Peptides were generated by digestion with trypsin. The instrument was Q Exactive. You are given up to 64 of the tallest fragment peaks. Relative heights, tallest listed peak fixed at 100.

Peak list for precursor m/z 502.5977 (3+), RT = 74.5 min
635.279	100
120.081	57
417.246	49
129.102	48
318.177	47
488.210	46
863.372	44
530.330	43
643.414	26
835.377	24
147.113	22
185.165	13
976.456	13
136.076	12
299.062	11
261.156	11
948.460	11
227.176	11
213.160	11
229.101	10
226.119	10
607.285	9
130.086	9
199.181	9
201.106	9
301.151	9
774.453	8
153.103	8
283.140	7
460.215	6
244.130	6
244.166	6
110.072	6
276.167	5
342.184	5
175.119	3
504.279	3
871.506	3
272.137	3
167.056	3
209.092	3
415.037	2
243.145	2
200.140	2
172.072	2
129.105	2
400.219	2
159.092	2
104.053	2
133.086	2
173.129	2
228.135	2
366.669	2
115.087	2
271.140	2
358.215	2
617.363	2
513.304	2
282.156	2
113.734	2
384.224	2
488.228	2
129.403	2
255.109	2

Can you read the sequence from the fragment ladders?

The neutral mass calculated from the precursor m/z 502.5977 and charge 3+ is 1504.771 Da.

With water plus a proton (19.018) as the starting point, the y ladder from the C-terminus reads:
y1 147.113: +128.095 = K
y2 261.156: +114.043 = N
y3 318.177: +57.021 = G
y4 417.246: +99.069 = V
y5 530.330: +113.084 = L/I
y6 643.414: +113.084 = L/I
y7 774.453: +131.039 = M
y8 871.506: +97.053 = P
From: last y ion; to: whole peptide (MH+); difference: 634.27 = residues left unassigned

b series from the N-terminal end, starting value H+ (1.007):
b2 272.137: +271.130 = a mass that would fit D + R
b4 488.210: +216.073 = a mass that would fit D + T, or E + S
b5 635.279: +147.069 = F
b7 863.372: +228.093 = a mass that would fit D + L/I, or E + V, or M + P, or N + N
b8 976.456: +113.084 = L/I

Result: (271.130 Da)(216.073 Da)FPMLLVGNK, incomplete where a mass is shown. Read L as L or I.

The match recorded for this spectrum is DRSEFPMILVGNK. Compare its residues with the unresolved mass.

DR accounts for the 271.130 gap (calc. 271.128).
SE accounts for the 216.073 gap (calc. 216.075).
Total: 1504.771 Da calculated, 1504.771 Da from the precursor.

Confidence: confident
Fragment ions:
147.113  y1+ +K
261.156  y2+ +N
318.177  y3+ +G
417.246  y4+ +V
530.330  y5+ +L
643.414  y6+ +I
774.453  y7+ +M
871.506  y8+ +P
272.137  b2+ +DR
488.210  b4+ +SE
635.279  b5+ +F
366.669  b6++ +P
863.372  b7+ +M
976.456  b8+ +I
129.102  y1-H2O+
130.086  y1-NH3+
243.145  y2-H2O+
244.130  y2-NH3+
301.151  y3-NH3+
400.219  y4-NH3+
513.304  y5-NH3+
255.109  b2-NH3+
460.215  a4+
607.285  a5+
835.377  a7+
948.460  a8+
172.072  int. GN
185.165  int. LV-CO
199.181  int. IL-CO
201.106  int. PM-CO
213.160  int. LV
227.176  int. IL
229.101  int. PM
271.140  int. VGN
342.184  int. PMI
358.215  int. MIL
384.224  int. LVGN
104.053  imm. M
120.081  imm. F